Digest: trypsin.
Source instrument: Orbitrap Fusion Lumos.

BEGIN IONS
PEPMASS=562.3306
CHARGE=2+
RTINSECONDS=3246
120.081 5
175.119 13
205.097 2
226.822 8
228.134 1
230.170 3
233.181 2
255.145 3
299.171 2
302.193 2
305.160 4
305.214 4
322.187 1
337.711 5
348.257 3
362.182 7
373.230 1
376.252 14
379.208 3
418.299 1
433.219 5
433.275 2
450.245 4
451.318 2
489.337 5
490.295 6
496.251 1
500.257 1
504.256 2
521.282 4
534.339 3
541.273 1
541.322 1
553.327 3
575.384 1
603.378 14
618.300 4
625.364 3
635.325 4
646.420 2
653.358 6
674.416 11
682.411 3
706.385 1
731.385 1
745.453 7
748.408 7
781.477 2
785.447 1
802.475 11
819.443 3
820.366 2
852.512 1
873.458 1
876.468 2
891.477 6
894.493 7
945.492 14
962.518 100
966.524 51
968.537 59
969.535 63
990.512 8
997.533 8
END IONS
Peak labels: 120.081 is imm(F), 175.119 is y(1), 299.171 is int(LNA), 305.160 is y(2)-NH3, 305.214 is intact tag, 322.187 is y(2), 348.257 is a(1), 362.182 is y(3)-NH3, 376.252 is b(1), 379.208 is y(3), 433.219 is y(4)-NH3, 450.245 is y(4), 489.337 is b(2), 504.256 is y(5)-NH3, 521.282 is y(5), 553.327 is parent-H2O²⁺, 575.384 is a(3), 603.378 is b(3), 618.300 is y(6)-NH3, 635.325 is y(6), 646.420 is a(4), 674.416 is b(4), 731.385 is y(7)-NH3, 745.453 is b(5), 748.408 is y(7), 785.447 is b(6)-NH3, 802.475 is b(6)
Hits:
1. (tmtpro)-ALNAAGFR, 99%
Modifications: a TMTpro tag on the N-terminus; Precursor mass error: -0.3 ppm; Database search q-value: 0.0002; Neutral mass: 1122.647 Da; Residues whose order the peaks leave open: none
Likely interfering peptide: (tmtpro)-LTYVAPR, 2+, precursor 562.34. Ions: 682.411 is b(3), 706.385 is y(6), 781.477 is b(4), 852.512 is b(5)